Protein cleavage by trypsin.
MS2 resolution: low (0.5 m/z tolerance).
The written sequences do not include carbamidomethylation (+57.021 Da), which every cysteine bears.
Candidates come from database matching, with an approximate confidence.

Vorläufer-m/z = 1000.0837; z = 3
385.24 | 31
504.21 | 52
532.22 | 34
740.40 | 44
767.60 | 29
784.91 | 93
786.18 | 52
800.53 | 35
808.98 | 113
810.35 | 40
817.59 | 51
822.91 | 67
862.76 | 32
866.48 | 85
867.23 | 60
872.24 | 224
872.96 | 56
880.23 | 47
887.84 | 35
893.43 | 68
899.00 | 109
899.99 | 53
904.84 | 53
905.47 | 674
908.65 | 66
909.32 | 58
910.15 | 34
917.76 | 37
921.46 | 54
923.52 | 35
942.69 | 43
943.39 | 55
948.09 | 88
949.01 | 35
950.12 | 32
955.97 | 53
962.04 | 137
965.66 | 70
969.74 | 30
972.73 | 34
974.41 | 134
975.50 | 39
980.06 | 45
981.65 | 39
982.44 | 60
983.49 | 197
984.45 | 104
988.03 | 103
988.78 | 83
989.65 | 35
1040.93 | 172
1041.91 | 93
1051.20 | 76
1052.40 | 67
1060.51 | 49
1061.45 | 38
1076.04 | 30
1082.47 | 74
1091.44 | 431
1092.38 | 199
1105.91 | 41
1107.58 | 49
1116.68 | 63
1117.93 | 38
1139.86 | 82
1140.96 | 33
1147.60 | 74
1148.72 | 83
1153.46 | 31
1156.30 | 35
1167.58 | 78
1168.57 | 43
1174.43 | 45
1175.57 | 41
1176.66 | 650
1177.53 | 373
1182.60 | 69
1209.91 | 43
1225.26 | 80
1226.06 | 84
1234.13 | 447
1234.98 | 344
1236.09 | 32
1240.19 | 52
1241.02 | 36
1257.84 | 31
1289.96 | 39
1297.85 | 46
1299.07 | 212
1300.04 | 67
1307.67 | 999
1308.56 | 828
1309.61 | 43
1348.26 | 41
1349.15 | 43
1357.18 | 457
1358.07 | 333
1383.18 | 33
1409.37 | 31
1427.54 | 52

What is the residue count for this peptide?
It has 27 residues.

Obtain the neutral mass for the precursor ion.
That works out to 2997.229 Da: (m/z − 1.00728) × 3.

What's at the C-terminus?
Lysine [K].

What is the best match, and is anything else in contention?
DGIVFDGLTDAYDHCHMGNCAENTASK [0.99]

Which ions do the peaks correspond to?
1182.60 → y11
740.40 → y13²⁺
808.98 → y14²⁺
866.48 → y15²⁺
948.09 → y16²⁺
983.49 → y17²⁺
1040.93 → y18²⁺
1091.44 → y19²⁺
1176.66 → y21²⁺
784.91 → y21³⁺
1234.13 → y22²⁺
1307.67 → y23²⁺
872.24 → y23³⁺
1357.18 → y24²⁺
905.47 → y24³⁺
962.04 → y26³⁺
385.24 → b4
532.22 → b5
1139.86 → b20²⁺
1225.26 → y22-H2O²⁺
974.41 → b17²⁺ or y17-H2O²⁺

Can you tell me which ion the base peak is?
m/z 1307.67 is identified as y23²⁺, representing the last 23 residues (FDGLTDAYDHCHMGNCAENTASK), charge 2+.